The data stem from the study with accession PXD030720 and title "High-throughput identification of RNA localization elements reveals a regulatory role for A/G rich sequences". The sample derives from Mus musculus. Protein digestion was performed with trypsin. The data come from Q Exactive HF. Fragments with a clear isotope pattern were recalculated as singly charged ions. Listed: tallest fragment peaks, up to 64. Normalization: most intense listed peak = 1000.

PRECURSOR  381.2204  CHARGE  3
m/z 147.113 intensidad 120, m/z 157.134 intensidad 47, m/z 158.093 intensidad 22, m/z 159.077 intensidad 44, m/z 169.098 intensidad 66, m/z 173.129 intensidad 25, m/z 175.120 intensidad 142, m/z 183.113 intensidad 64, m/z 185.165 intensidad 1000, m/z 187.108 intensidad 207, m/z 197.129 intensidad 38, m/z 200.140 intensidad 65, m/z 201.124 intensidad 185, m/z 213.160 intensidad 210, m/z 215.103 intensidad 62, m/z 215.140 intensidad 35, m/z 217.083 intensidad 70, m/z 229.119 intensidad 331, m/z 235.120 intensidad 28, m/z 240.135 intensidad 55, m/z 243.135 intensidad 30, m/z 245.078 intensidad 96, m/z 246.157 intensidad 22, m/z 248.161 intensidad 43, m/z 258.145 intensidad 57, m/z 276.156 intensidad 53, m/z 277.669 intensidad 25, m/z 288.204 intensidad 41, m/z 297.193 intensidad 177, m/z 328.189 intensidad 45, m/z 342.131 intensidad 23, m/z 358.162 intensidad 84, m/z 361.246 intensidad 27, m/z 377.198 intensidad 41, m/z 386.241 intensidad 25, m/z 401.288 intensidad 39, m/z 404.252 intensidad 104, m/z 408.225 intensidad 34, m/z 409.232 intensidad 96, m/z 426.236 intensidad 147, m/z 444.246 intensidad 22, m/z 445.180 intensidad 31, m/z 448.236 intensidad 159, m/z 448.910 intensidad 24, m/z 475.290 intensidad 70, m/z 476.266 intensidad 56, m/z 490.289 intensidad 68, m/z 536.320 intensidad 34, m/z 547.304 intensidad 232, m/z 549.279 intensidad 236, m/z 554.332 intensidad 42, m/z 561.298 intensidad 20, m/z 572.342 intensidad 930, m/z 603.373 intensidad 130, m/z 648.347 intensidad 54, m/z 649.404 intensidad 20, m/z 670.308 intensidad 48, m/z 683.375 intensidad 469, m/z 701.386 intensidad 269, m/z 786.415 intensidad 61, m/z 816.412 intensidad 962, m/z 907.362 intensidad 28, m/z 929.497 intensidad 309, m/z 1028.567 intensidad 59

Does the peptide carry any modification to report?
No, there is none to report.

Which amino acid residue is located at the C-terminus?
Residue: lysine (K).

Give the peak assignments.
[(147.11, "y1+"), (169.10, "internal PA"), (185.17, "a2+"), (200.14, "internal AK"), (201.12, "internal ID-CO"), (213.16, "b2+"), (217.08, "internal DE-CO"), (229.12, "internal ID"), (245.08, "internal DE"), (258.15, "y2-H2O+"), (276.16, "y2+"), (277.67, "y5-H2O++"), (297.19, "internal PAK"), (328.19, "internal VID"), (342.13, "internal DEP"), (358.16, "internal IDE"), (386.24, "y3-H2O+"), (404.25, "y3+"), (426.24, "internal EPAK"), (475.29, "y4+"), (554.33, "y5-H2O+"), (572.34, "y5+"), (683.38, "y6-H2O+"), (701.39, "y6+"), (816.41, "y7+"), (929.50, "y8+"), (1028.57, "y9+")]

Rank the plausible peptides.
LVIDEPAKEK [confident]

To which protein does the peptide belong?
Hepatoma-derived growth factor (Hdgf, P51859), residues 139 to 148.

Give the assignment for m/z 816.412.
For m/z 816.412, the assignment is y7+: the last 7 residues (DEPAKEK), charge 1+.

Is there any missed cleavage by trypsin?
After K8; 1 in total.

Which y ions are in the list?
y1, y2, y3, y4, y5, y6, y7, y8 and y9.